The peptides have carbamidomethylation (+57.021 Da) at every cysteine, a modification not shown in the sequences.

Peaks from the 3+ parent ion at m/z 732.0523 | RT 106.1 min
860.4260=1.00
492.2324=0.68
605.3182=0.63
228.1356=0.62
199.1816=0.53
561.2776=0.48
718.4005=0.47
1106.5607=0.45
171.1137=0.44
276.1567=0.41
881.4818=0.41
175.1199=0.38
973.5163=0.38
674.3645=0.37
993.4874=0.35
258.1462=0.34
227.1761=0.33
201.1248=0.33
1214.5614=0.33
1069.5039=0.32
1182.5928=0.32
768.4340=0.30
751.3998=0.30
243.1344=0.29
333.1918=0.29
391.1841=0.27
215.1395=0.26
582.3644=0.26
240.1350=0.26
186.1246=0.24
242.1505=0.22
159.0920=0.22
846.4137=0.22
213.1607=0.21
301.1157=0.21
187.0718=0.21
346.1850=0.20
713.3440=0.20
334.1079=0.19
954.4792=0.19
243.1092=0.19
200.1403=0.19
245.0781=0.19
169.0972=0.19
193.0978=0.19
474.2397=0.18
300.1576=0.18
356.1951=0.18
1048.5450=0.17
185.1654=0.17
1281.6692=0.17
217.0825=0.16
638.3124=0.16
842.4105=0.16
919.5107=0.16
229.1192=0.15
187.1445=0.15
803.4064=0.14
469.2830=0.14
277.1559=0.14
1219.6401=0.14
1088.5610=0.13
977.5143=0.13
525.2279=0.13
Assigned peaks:
| m/z | ion |
|---|---|
| 199.1816 | a2 |
| 227.1761 | b2 |
| 258.1462 | y2-H2O |
| 276.1567 | y2 |
| 300.1576 | LGE internal |
| 334.1079 | SDM internal |
| 356.1951 | IQN internal |
| 391.1841 | y3 |
| 469.2830 | b4 |
| 492.2324 | y4 |
| 582.3644 | b5 |
| 605.3182 | y5 |
| 718.4005 | y6 |
| 751.3998 | b7-NH3 |
| 768.4340 | b7 |
| 1214.5614 | y10 |
Possible sequences:
  LIQNLGELVSDMYLITDEK | 99%
Formula: C97H160N22O33S; Matched intensity: 31%; Bond coverage: 10 of 18; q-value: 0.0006; Order taken from the database: Q3-N4, G6-E7, L8-V9, S10-Y13, E18-K19

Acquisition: The study covers Candidatus Kuenenia stuttgartensis and Candidatus Brocadia sapporoensis. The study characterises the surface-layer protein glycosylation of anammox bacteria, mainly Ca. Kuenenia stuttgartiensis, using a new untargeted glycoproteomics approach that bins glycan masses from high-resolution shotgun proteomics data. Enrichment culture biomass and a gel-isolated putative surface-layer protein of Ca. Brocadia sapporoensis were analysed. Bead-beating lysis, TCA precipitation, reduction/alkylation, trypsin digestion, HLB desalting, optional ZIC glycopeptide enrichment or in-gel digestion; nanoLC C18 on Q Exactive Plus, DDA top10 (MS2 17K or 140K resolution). The digest was prepared with trypsin. Note that fragmentation was by HCD.